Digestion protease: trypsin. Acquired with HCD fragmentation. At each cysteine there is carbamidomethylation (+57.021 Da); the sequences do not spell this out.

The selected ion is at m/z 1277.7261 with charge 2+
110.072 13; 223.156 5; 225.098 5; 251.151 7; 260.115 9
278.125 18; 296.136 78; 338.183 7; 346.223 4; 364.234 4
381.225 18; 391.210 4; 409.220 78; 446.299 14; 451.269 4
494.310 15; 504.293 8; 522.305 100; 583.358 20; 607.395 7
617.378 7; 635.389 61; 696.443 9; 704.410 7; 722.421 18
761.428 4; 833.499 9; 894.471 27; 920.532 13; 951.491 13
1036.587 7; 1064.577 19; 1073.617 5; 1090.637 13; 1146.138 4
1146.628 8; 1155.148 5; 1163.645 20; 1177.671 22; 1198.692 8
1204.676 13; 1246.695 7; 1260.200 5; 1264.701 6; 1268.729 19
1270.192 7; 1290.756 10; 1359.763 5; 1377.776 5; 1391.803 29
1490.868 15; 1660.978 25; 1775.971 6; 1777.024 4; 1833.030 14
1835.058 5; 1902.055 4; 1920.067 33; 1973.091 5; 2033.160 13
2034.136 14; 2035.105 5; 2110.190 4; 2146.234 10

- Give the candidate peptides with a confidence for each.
  ASHILISGDGLVTLSGLSHLHSLVK
Match probability: 0.99
Other contenders: nothing close

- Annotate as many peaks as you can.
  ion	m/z
y4	446.299
y5 +H	583.358
y6 +L	696.443
y7 +H	833.499
y8 +S	920.532
y10 +GL	1090.637
y11 +S	1177.671
y12 +L	1290.756
y13 +T	1391.803
y14 +V	1490.868
y16 +GL	1660.978
y18 +GD	1833.030
y19 +S	1920.067
y20 +I	2033.160
y21 +L	2146.234
y21^2+	1073.617
y23^2+ +HI	1198.692
b3 +ASH	296.136
b4 +I	409.220
b5 +L	522.305
b6 +I	635.389
b7 +S	722.421
b9 +GD	894.471
b10 +G	951.491
b11 +L	1064.577
b12 +V	1163.645
b13 +T	1264.701
b14 +L	1377.776
b24^2+	1204.676
y19-18	1902.055
b3-18	278.125
b4-18	391.210
b5-18	504.293
b6-18	617.378
b7-18	704.410
b14-18	1359.763
b23-18^2+	1146.138
a4	381.225
a5	494.310
a6	607.395
a11	1036.587
prec-18^2+	1268.729
int(HI-28)	223.156
int(SH)	225.098
int(HI)	251.151
int(SHI)	338.183
int(HIL)	364.234
int(SHIL)	451.269
immonium H	110.072

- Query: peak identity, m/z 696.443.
  At m/z 696.443 the ion is y6, which denotes the last 6 residues (LHSLVK), charge 1+.

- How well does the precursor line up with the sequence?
  Calc. m/z 1277.7212, error +3.8 ppm.

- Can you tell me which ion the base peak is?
  The annotation at m/z 522.305 is b5, which stands for the first 5 residues (ASHIL), charge 1+.